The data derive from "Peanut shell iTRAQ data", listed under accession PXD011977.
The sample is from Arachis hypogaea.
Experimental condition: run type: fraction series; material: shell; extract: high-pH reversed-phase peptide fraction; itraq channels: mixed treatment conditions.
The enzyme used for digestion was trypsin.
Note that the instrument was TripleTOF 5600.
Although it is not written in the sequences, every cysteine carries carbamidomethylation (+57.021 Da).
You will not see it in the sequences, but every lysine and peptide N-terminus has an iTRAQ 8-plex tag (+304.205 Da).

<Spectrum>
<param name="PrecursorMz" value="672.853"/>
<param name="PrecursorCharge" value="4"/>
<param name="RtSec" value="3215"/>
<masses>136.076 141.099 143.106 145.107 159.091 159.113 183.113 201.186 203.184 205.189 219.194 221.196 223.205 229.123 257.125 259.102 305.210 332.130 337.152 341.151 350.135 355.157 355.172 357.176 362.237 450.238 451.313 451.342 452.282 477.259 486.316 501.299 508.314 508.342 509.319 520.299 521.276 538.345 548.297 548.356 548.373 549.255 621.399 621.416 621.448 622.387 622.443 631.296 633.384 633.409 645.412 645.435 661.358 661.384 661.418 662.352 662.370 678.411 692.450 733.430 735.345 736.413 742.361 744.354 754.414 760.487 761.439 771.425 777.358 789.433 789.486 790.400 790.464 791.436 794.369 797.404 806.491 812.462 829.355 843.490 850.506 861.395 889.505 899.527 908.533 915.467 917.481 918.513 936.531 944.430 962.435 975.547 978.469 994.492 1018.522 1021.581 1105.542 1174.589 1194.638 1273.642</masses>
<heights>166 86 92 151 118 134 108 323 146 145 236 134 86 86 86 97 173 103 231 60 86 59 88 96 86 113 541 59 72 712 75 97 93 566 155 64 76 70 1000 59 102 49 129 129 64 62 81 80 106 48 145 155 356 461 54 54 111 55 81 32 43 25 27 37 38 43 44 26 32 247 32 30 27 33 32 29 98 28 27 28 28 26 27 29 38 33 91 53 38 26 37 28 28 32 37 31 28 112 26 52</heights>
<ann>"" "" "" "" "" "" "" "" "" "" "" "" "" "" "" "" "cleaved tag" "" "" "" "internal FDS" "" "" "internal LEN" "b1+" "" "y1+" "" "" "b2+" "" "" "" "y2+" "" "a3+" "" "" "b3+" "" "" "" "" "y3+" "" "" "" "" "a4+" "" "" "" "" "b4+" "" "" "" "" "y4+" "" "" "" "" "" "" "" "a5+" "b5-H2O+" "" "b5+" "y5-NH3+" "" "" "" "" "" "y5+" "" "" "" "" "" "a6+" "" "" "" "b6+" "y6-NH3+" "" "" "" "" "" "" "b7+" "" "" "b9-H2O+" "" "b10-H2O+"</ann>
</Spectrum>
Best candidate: GDAIQQTSSVFDSLENALGK (almost certain)
PTMs: only the fixed ones
Bonds covered: 12 of 19
Protein match: glutathione transferase (Ahy_A02g008025, A0A445EE69)
Protein positions: 139-158
Organism: Arachis hypogaea
Neutral mass: 2687.383 Da
Order not fixed by the main ion series: S8-E15